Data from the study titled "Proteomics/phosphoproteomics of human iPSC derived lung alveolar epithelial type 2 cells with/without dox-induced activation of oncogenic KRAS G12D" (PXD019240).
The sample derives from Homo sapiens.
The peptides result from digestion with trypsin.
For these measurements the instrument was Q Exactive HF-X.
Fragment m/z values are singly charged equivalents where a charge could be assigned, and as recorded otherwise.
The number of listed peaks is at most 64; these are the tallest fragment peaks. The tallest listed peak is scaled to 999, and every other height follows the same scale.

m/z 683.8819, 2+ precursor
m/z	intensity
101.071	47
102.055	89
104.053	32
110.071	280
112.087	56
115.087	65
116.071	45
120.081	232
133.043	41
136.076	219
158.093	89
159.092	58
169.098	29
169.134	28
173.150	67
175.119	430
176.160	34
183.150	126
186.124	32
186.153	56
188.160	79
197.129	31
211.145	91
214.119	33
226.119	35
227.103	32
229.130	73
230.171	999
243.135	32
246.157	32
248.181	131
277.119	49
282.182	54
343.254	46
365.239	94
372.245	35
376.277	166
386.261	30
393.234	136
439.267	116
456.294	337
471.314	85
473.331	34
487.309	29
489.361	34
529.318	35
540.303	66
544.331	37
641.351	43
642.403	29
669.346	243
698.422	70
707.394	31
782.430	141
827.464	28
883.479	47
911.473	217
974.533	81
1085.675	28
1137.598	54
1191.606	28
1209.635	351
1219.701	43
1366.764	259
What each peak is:
230.171: tag ion
175.119: y1
456.294: y4
1366.764: parent
669.346: b3
120.081: F immonium
136.076: Y immonium
911.473: b5
782.430: b4
393.234: b1
439.267: y4-NH3
365.239: a1
102.055: E immonium
158.093: y1-NH3
974.533: y8
229.130: y2-NH3
698.422: y6
540.303: b2
112.087: R-NH3 immonium
282.182: int(PLA)
883.479: a5
641.351: a3
246.157: y2
827.464: y7
Plausible peptides:
  (tmt)-YFELEPLAR	0.99
Mods: a TMT 6/10/11-plex tag on the N-terminus | Elemental formula: C62[13C]4H100N13[15N]O17 | Precursor error: -0.2 ppm | Backbone bonds with an ion: 7 of 8 | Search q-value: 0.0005 | Source protein: ADP-ribosylation factor-like protein 15 (ARL15, Q9NXU5) | Residues whose order the peaks leave open: P6-L7